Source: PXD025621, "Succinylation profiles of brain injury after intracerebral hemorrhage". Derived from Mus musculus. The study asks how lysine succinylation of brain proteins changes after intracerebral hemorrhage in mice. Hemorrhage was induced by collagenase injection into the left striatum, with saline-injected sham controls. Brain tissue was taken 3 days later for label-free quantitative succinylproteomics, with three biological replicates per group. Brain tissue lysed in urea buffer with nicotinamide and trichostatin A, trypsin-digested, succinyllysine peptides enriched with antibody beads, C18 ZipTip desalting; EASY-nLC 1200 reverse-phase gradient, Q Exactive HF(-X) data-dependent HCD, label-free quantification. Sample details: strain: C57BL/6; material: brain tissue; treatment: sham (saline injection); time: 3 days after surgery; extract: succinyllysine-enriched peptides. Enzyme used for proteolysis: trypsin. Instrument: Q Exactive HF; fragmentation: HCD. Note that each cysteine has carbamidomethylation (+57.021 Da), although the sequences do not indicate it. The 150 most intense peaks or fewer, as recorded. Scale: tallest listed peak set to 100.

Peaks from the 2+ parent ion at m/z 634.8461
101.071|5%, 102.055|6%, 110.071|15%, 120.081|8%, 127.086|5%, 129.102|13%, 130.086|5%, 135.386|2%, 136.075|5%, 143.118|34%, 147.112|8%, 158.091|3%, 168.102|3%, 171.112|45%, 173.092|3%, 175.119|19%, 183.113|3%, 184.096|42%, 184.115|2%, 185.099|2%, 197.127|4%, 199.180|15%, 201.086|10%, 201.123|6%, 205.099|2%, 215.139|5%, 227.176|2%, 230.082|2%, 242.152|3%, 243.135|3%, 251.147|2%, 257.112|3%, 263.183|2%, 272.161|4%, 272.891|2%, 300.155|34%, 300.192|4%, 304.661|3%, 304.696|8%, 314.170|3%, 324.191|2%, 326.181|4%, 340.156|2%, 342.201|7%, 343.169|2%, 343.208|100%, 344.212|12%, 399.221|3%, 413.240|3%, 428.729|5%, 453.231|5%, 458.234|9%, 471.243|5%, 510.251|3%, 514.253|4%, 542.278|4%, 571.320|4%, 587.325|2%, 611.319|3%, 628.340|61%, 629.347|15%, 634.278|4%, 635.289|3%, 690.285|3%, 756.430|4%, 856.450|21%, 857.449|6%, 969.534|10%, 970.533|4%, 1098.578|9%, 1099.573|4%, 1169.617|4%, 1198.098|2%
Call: VAELK[Succinyl]GLDPAR
How sure: 90%
Other possibilities: none in contention
Modified residues: succinylation on K5
Mass error: +0.3 ppm
Share of listed intensity explained: 70%
Bonds covered: 9 of 10
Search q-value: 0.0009
Source protein: Malate dehydrogenase, mitochondrial (Mdh2, P08249)
Residues whose order the peaks leave open: P9-A10
Ion assignments: imm E at 102.055; a2 at 143.118; y1-NH3 at 158.091; b2 at 171.112; internal AE-CO at 173.092; y1 at 175.119; internal AE at 201.086; internal EL-CO at 215.139; internal EL at 243.135; a3 at 272.161; b3 at 300.155; internal AEL at 314.170; y3-NH3 at 326.181; internal LK[Succinyl] at 342.201; y3 at 343.208; y3 13C at 344.212; internal LK[Succinyl]G at 399.221; b4 at 413.240; y7(2+) at 428.729; internal ELK[Succinyl]-H2O at 453.231; y4 at 458.234; internal ELK[Succinyl] at 471.243; internal K[Succinyl]GLD at 514.253; internal AELK[Succinyl] at 542.278; y5 at 571.320; y6-NH3 at 611.319; y6 at 628.340; y6 13C at 629.347; y7 at 856.450; y7 13C at 857.449; y8 at 969.534; y8 13C at 970.533; y9 at 1098.578; y9 13C at 1099.573; y10 at 1169.617